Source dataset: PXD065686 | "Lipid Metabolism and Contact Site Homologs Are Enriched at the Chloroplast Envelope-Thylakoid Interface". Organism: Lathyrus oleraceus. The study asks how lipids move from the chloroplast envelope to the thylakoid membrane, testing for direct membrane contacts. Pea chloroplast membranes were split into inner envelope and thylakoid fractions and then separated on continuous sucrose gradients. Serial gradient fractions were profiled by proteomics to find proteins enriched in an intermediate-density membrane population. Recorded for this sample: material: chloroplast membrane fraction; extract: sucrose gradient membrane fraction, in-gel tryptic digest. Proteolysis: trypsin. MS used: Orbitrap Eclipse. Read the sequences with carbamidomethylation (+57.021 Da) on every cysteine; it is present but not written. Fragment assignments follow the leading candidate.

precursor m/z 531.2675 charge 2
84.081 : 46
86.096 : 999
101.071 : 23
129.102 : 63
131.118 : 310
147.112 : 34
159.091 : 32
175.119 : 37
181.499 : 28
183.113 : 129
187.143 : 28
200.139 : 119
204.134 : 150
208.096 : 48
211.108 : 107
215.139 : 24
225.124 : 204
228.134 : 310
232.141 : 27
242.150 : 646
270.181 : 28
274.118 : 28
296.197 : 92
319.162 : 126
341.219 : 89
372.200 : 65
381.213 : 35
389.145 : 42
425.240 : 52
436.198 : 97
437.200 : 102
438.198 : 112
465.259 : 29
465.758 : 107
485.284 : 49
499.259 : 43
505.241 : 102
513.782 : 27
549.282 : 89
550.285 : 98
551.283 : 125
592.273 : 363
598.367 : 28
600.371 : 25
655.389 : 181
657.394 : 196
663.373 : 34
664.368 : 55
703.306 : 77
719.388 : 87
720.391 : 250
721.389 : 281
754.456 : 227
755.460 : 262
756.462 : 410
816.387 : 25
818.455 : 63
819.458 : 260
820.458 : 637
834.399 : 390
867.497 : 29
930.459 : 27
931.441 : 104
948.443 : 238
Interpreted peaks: 84.08 = Imm-K-NH3, 86.10 = Imm-L/I, 129.10 = y1-H2O, 147.11 = y1, 159.09 = Imm-W, 200.14 = a2, 204.13 = y2, 211.11 = b2-NH3, 228.13 = b2, 319.16 = y3, 341.22 = b3, 389.15 = SWD internal, 505.24 = y4, 592.27 = y5, 703.31 = y6-H2O, 816.39 = y7-H2O, 834.40 = y7, 948.44 = y8
Possible sequences:
* INLESWDGK - firm, 99%
Modifications: none | Molecular formula: C47H72N12O16 | Monoisotopic mass: 1060.5189 Da | Precursor mass error: +1.4 ppm | Share of listed intensity explained: 36% | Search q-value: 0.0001 | Order not shown by the fragments: none
Probable second peptide in the scan: LQVGLLGM[+15.9949]GR/2 at m/z 530.30, with 175.12 = y1, 232.14 = y2, 242.15 = b2, 436.20 = y4, 549.28 = y5, 719.39 = y7, 818.46 = y8